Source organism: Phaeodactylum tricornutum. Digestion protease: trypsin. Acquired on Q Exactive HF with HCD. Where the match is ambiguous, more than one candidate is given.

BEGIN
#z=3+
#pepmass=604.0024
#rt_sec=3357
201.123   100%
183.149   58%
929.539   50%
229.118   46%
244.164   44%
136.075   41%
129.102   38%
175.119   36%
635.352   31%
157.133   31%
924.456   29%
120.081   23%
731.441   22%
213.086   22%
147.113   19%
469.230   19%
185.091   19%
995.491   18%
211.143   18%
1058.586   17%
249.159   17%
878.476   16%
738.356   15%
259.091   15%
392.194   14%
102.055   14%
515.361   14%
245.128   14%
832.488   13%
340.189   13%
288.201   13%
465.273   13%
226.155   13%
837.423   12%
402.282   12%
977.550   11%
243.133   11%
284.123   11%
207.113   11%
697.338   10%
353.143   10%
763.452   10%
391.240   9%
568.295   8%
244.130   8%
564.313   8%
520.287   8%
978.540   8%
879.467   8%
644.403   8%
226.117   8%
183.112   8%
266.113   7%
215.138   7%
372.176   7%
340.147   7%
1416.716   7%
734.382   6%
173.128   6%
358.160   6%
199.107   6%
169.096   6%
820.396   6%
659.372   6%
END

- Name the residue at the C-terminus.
  Arginine, written R.

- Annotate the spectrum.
  175.119 → y1 +R
402.282 → y3 +VK
515.361 → y4 +I
644.403 → y5 +E
731.441 → y6 +S
832.488 → y7 +T
929.539 → y8 +P
465.273 → y8²⁺
1058.586 → y9 +E
157.133 → a2
340.147 → internal EEV-H2O
340.189 → internal PIE
358.160 → internal EEV
372.176 → internal IEE
469.230 → internal PIEE
568.295 → internal PIEEV
697.338 → internal PIEEVE
102.055 → immonium E

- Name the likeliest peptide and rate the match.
  AIPIEEVEPTSEIVKR
How sure: almost certain
Also possible: none in contention

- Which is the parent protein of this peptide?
  glutamate synthase (ferredoxin) (GltX, B7GAZ5), residues 950 to 965.

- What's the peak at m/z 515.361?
  Ion y4 is the peak at m/z 515.361: the last 4 residues (IVKR), charge 1+.

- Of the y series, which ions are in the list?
  y1, y3, y4, y5, y6, y7, y8 and y9.